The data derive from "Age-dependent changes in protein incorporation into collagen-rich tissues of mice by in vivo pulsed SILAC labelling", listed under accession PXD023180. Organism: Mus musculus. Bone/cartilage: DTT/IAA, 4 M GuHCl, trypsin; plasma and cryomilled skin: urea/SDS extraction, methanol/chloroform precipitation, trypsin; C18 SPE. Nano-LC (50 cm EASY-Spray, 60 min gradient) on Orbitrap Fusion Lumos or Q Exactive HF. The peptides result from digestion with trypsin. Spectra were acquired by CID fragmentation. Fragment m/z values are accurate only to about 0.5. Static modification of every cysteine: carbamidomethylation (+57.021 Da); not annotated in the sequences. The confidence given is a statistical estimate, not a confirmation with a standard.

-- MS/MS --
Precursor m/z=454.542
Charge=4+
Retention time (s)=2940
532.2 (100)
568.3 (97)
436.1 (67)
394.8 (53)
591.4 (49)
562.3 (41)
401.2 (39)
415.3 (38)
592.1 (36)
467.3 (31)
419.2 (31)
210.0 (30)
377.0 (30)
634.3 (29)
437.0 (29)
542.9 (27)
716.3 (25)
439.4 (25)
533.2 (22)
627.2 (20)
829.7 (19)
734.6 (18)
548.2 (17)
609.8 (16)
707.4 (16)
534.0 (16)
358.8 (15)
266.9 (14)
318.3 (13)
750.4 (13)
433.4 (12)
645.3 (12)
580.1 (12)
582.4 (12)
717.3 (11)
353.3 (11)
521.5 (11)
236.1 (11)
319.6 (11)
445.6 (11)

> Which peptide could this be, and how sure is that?
ITK[+6.0201]VDAPSLK[+6.0201]GLINLSK[+6.0201], probability 0.99

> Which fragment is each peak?
353.3 (y3), 394.8 (y11^3+), 467.3 (y4), 542.9 (y10^2+), 568.3 (y16^3+), 591.4 (y11^2+), 627.2 (y12^2+), 634.3 (b6), 750.4 (y7)